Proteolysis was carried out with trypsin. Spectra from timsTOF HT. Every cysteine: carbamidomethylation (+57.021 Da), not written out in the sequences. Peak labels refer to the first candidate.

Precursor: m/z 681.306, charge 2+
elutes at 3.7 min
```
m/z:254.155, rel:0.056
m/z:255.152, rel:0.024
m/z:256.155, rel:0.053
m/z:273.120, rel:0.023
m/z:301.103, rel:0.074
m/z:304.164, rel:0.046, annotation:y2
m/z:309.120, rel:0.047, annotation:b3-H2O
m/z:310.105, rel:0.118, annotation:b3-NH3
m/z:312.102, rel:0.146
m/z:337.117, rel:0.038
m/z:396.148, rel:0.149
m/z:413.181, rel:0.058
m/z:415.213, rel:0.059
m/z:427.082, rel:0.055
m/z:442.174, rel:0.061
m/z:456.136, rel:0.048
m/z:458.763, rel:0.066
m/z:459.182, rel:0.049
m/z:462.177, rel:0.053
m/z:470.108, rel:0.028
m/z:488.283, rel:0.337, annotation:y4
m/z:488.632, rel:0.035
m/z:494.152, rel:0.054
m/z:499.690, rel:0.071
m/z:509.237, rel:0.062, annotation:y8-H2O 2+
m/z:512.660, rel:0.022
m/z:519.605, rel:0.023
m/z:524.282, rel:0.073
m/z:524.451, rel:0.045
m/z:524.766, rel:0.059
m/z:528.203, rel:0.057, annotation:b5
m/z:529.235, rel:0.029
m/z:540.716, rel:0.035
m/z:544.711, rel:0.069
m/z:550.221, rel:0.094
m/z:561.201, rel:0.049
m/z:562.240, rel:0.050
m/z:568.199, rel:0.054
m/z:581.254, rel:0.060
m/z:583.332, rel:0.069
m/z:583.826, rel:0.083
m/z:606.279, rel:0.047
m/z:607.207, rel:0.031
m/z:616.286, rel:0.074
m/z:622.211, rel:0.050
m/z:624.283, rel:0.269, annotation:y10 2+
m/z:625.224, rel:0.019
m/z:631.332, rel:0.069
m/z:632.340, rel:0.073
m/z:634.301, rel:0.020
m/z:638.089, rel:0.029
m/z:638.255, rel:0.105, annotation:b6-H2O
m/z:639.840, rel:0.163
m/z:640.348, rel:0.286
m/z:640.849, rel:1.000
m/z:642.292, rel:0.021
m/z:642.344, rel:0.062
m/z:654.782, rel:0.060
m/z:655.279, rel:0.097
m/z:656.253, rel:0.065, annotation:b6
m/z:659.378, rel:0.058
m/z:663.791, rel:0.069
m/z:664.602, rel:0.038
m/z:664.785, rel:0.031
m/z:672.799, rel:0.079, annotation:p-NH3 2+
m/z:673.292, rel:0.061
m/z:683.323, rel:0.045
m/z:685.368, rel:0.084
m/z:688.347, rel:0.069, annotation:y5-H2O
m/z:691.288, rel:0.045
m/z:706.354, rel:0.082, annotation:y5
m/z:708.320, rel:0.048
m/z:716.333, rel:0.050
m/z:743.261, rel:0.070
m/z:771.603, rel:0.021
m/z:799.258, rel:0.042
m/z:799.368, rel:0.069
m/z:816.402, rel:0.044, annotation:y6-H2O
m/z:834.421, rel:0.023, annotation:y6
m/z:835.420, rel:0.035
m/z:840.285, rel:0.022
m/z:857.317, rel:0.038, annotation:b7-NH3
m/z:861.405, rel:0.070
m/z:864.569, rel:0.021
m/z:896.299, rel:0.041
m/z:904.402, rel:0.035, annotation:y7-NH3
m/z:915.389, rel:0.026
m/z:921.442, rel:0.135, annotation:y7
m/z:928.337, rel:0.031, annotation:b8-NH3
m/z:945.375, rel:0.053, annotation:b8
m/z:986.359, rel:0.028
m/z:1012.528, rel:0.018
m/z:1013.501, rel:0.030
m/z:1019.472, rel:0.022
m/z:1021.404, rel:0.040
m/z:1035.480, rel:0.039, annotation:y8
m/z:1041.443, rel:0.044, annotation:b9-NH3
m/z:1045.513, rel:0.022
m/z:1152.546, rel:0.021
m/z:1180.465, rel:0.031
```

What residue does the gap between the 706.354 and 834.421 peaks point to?
Spacing 128.067 -> glutamine (Q), residue mass 128.059.

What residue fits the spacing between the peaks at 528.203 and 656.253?
The gap amounts to 128.050; the matching residue is glutamine (Q) at residue mass 128.059.

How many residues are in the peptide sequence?
11 residues in total.

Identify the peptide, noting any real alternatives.
NPDNSQW(diox)ALER [0.90]

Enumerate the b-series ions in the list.
b5, b6 and b8.

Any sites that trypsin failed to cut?
None present.

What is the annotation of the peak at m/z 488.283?
m/z: 488.283 | Ion: y4 | Description: the last 4 residues (ALER), charge 1+

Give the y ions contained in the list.
y2, y4, y5, y6, y7, y8 and y10.